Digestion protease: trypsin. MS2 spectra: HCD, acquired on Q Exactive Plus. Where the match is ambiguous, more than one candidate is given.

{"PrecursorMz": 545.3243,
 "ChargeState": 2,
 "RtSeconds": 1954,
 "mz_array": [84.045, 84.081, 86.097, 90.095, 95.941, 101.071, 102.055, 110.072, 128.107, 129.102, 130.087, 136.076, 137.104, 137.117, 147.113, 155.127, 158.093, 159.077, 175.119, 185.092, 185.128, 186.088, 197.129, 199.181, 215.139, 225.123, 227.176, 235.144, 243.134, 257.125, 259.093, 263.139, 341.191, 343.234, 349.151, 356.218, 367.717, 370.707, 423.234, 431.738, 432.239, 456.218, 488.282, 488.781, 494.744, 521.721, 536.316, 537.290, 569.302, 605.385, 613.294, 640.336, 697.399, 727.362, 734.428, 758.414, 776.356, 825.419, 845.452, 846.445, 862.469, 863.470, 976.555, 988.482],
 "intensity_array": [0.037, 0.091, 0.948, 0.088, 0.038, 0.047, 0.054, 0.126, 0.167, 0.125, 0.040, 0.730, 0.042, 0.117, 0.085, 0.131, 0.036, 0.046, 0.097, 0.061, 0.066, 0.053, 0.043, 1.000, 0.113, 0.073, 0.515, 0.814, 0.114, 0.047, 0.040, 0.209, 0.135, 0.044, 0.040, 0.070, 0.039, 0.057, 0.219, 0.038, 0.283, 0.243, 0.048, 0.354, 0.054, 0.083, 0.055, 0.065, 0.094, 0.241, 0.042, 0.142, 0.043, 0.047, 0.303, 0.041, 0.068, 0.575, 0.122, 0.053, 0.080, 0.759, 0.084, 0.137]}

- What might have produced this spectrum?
  LLEEGNLR[Label:13C(6)15N(4)]K[Label:13C(6)15N(2)], 0.99

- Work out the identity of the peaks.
  y(1) +K[Label:13C(6)15N(2)] at 155.127 | y(5) at 605.385 | y(6) +E at 734.428 | y(6)++ at 367.717 | y(7) +E at 863.470 | y(7)++ at 432.239 | y(8) +L at 976.555 | y(8)++ at 488.781 | b(2) +LL at 227.176 | b(3) +E at 356.218 | y(1)-H2O at 137.117 | y(7)-NH3 at 846.445 | y(7)-H2O++ at 423.234 | a(2) at 199.181 | precursor-H2O++ at 536.316 | internal LE-CO at 215.139 | internal LE-H2O at 225.123 | internal LE at 243.134 | internal EE at 259.093 | E-H2O immonium at 84.045 | L/I immonium at 86.097 | E immonium at 102.055

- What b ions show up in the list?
  b2 and b3.

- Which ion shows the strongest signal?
  The signal at m/z 199.181 is annotated a(2): the first 2 residues (LL), charge 1+, minus CO.

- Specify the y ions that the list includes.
  y1, y5, y6, y7 and y8.